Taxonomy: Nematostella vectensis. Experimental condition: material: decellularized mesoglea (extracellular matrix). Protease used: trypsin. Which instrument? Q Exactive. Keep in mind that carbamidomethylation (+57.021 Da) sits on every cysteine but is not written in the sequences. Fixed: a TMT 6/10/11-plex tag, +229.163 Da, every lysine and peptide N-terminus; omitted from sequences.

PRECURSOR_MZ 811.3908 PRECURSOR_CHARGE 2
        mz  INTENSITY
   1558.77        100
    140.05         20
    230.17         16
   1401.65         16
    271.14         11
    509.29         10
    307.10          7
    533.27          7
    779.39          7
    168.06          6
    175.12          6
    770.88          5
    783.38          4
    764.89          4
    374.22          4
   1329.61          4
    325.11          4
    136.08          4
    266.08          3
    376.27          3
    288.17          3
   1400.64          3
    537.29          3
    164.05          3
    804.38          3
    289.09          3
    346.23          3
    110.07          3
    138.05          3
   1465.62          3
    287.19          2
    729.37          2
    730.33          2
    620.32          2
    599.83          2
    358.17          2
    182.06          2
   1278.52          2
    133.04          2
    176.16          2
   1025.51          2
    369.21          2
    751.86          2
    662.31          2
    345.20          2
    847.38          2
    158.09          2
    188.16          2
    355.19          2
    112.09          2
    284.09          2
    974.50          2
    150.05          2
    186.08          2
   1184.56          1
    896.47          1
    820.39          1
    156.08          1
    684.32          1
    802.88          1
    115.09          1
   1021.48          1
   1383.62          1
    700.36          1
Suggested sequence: GSYM[Oxidation]YIEASSP[Oxidation]R
Match confidence: strong
Molecular formula: C67[13C]4H109N16[15N]O24S
Theoretical neutral mass: 1620.7657 Da
Intensity explained: 30%
Bonds covered: 9 of 11
Interpreted peaks:
112.09	R-NH3 immonium
136.08	Y immonium
158.09	y1-NH3
175.12	y1
230.17	tag ion
271.14	y2-NH3
287.19	b1
288.17	y2
346.23	a2
358.17	y3-NH3
374.22	b2
509.29	a3
533.27	y5
537.29	b3
620.32	b4-CH4SO
662.31	y6
684.32	b4
779.39	prec-CH4SO++
783.38	b5-CH4SO
802.88	prec-NH3++
847.38	b5
896.47	b6-CH4SO
1025.51	b7-CH4SO
1184.56	y10-CH4SO